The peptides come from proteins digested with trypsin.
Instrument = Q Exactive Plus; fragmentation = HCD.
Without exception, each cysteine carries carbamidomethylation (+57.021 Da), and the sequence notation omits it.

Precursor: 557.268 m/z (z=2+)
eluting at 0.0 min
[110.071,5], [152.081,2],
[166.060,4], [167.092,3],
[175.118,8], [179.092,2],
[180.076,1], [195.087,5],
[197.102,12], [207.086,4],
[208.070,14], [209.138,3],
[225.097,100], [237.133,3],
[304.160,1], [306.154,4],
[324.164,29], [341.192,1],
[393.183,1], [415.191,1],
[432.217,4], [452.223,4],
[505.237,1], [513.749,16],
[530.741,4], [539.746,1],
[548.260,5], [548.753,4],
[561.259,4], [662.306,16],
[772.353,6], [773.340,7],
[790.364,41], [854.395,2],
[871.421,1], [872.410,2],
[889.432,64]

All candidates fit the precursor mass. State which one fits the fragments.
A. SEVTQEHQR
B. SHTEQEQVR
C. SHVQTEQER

Answer C: SHVQTEQER.

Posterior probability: 99%
Peak annotations:
ion	m/z
y1	175.118
y2	304.160
y3	432.217
y4	561.259
y5	662.306
y6	790.364
y7	889.432
y8^2	513.749
b2	225.097
b3	324.164
b4	452.223
y3-NH3	415.191
y6-H2O	772.353
y6-NH3	773.340
y7-H2O	871.421
y7-NH3	872.410
y8-NH3^2	505.237
b2-H2O	207.086
b3-H2O	306.154
a2	197.102
parent-H2O^2	548.260
parent-NH3^2	548.753
int HV-CO	209.138
int HV	237.133
Imm-H	110.071